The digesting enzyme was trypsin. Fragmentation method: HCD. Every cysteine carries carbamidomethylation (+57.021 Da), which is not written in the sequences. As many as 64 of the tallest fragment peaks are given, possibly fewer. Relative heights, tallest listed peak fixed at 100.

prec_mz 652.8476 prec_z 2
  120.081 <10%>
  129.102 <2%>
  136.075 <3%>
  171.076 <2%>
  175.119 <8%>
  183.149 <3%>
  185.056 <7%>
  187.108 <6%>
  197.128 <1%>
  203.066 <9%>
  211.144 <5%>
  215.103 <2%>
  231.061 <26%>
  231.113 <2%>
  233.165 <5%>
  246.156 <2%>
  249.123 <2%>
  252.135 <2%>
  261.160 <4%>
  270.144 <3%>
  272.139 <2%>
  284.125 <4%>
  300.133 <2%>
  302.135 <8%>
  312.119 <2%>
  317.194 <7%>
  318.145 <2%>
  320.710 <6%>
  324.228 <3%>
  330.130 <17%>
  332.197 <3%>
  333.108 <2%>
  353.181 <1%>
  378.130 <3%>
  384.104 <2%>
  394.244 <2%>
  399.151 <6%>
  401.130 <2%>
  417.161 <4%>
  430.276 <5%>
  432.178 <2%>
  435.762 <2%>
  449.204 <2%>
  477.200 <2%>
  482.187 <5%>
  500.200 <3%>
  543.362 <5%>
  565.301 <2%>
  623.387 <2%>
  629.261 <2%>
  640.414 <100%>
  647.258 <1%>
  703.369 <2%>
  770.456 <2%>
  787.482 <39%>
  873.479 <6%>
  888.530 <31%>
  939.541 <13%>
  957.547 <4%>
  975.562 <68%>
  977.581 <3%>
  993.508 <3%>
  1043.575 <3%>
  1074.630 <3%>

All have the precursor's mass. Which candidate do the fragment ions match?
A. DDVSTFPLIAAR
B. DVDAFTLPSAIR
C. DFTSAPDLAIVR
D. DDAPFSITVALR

Option A. Per candidate, the matched b and y ions number 15 for A, 4 for B, 1 for C and 4 for D.

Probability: 99%
Fragment matches:
* 120.081 = immonium F
* 175.119 = y1
* 183.149 = internal PL-28
* 187.108 = internal VS
* 203.066 = a2
* 211.144 = internal PL
* 215.103 = internal DV
* 231.061 = b2
* 231.113 = internal TF-18
* 246.156 = y2
* 249.123 = internal TF
* 302.135 = a3
* 312.119 = b3-18
* 317.194 = y3
* 320.710 = y6^2+
* 324.228 = internal PLI
* 330.130 = b3
* 394.244 = y7^2+
* 399.151 = b4-18
* 417.161 = b4
* 430.276 = y4
* 435.762 = y8-18^2+
* 500.200 = b5-18
* 543.362 = y5
* 623.387 = y6-17
* 640.414 = y6
* 770.456 = y7-17
* 787.482 = y7
* 888.530 = y8
* 957.547 = y9-18
* 975.562 = y9
* 1074.630 = y10